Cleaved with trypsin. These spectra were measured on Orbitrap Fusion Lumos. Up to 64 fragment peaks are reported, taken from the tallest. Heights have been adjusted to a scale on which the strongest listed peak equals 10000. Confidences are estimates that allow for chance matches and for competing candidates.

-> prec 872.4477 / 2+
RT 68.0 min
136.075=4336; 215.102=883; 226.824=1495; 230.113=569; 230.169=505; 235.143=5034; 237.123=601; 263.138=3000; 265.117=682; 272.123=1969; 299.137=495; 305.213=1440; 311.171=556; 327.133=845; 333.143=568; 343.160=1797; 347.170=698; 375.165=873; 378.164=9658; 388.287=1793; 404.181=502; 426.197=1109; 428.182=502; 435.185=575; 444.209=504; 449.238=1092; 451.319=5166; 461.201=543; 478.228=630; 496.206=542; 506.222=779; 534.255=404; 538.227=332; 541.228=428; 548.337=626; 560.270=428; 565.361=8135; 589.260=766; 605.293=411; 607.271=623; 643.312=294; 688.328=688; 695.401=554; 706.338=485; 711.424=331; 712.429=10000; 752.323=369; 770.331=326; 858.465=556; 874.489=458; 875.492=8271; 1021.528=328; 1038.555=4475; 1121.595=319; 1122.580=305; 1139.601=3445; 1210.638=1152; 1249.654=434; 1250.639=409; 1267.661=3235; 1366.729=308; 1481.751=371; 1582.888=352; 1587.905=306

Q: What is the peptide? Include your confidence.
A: YVDVGATYYFNK[+304.2071]
Certainty: high

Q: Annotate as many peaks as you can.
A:
y3	712.429
b3	378.164
y4	875.492
y2	565.361
y1	451.319
a2	235.143
y5	1038.555
immonium Y	136.075
y6	1139.601
y8	1267.661
b2	263.138
internal DVG	272.123
internal DVGA	343.160
intact tag	305.213
y7	1210.638
internal VD	215.102
internal YY	327.133
b7-H2O	688.328
internal TY	265.117
y2-NH3	548.337
internal TY-CO	237.123
internal GAT	230.113
y4-NH3	858.465
y3-NH3	695.401
internal TYY	428.182
internal YY-CO	299.137
b7	706.338
y8-H2O	1249.654
b6	605.293
y8-NH3	1250.639
b5	534.255
y10	1481.751
y5-NH3	1021.528
y6-H2O	1121.595
y9	1366.729
y6-NH3	1122.580

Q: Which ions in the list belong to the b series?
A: b2, b3, b5, b6 and b7.

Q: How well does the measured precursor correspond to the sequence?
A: The calculated m/z is 872.4493, so the error is -1.8 ppm.

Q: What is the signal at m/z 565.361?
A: The ion y2 accounts for m/z 565.361: the last 2 residues (NK), charge 1+.

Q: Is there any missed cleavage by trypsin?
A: No missed sites.